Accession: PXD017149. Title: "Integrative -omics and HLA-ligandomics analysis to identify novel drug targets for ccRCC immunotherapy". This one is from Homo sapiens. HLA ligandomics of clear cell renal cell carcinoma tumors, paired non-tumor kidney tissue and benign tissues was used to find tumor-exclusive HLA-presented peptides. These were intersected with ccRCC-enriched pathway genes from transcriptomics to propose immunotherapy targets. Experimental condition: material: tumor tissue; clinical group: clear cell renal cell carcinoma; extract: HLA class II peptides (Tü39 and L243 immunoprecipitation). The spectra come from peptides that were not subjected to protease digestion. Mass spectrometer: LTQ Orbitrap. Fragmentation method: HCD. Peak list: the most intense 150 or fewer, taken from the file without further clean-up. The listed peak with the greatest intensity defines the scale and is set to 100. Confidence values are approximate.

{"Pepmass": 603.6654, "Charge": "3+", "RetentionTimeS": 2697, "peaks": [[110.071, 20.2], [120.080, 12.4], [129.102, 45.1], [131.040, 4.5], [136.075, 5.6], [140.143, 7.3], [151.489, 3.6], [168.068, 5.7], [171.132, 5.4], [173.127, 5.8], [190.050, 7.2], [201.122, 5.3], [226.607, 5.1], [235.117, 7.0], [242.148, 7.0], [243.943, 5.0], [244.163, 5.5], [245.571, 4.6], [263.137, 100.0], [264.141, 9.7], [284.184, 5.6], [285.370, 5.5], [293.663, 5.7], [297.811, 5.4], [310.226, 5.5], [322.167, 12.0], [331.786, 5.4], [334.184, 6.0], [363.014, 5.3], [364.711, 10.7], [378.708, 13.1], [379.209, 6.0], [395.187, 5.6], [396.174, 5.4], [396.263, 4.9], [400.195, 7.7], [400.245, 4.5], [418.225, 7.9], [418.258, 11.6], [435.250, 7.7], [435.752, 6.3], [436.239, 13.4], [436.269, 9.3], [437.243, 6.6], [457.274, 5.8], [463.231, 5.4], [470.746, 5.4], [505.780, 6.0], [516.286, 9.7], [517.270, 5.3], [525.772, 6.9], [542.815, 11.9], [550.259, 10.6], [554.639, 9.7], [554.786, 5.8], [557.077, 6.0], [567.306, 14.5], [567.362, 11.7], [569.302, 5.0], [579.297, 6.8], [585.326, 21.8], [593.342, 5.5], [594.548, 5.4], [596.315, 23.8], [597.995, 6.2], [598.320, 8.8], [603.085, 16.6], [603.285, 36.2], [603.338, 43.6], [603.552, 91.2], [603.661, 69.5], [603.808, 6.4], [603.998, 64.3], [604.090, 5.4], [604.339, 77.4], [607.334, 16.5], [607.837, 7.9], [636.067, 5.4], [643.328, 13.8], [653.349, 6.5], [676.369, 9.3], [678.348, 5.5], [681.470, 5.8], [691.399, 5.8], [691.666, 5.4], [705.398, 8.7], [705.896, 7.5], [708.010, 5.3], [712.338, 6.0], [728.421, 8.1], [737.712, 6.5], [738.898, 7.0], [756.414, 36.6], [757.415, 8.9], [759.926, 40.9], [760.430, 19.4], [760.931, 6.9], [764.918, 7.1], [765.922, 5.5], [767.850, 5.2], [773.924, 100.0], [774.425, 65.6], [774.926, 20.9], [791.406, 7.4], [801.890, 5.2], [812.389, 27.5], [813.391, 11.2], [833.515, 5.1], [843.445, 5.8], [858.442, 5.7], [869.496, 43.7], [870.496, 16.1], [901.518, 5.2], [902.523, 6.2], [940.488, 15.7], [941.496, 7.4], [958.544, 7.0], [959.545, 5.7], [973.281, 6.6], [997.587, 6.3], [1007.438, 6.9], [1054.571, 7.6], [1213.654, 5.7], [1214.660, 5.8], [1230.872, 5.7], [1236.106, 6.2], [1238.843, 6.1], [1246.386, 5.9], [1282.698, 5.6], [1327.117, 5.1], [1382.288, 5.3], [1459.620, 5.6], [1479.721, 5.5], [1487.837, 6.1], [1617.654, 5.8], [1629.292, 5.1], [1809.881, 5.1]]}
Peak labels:
Imm-H	110.071
Imm-F	120.080
Imm-Y	136.075
internal HP	235.117
y(2)	263.137
y(2) iso1	264.141
b(5)²⁺	322.167
internal PVH	334.184
b(6)²⁺	378.708
b(6)²⁺ iso1	379.209
y(3)	400.195
b(7)²⁺	435.250
b(7)²⁺ iso1	435.752
internal EPVH	463.231
y(8)²⁺	470.746
b(9)²⁺	542.815
y(5)	596.315
precursor³⁺	603.661
precursor³⁺ iso1	603.998
precursor³⁺ iso2	604.339
b(10)²⁺	607.334
b(10)²⁺ iso1	607.837
b(5)	643.328
b(12)²⁺	705.398
b(12)²⁺ iso1	705.896
a(6)	728.421
b(6)	756.414
b(6) iso1	757.415
b(13)-H2O²⁺	764.918
b(13)²⁺	773.924
b(13)²⁺ iso1	774.425
b(13)²⁺ iso2	774.926
y(7)	812.389
y(7) iso1	813.391
b(7)	869.496
b(7) iso1	870.496
y(8)	940.488
y(8) iso1	941.496
b(8)	997.587
b(10)	1213.654
b(10) iso1	1214.660
Putative IDs: {"SHRYVILKSEPVHPF": "near certain, 99%"}
Monoisotopic mass: 1807.9733 Da | Residues whose order the peaks leave open: S1-V5, P11-V12, P14-F15